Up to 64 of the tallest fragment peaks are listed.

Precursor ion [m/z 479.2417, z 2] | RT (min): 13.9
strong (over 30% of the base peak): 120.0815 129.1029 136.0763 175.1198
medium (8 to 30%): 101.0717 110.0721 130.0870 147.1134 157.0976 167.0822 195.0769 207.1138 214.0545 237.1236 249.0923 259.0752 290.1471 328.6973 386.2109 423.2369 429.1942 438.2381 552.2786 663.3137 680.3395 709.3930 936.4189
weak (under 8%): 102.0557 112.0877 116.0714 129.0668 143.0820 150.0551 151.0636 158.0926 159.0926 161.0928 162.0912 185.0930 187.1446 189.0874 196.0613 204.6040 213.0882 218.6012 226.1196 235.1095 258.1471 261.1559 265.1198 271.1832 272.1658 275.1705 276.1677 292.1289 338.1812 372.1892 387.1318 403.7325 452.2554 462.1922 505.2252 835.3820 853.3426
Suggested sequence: TM(+15.99)SAIYQK (secure)
Modifications: oxidation on M2; Formula: C41H68N10O14S; Precursor mass error: +5.4 ppm; Explained intensity: 26%; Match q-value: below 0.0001; Order taken from the database: T1-M2, S3-A4
Explained peaks:
immonium Q: 101.07
y1-H2O+: 129.10
y1-NH3+: 130.09
immonium Y: 136.08
y1+: 147.11
b2-CH4SO+: 185.09
b2+: 249.09
y2-NH3+: 258.15
y2+: 275.17
y4++: 276.17
y3+: 438.24
y6+: 709.39

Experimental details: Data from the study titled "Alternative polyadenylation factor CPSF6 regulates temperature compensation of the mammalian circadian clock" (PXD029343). The biological material was derived from Homo sapiens. Sample details: strain: U-2 OS; material: cells. The digest was prepared with trypsin. Tandem mass spectra were obtained on Q Exactive HF by means of HCD fragmentation.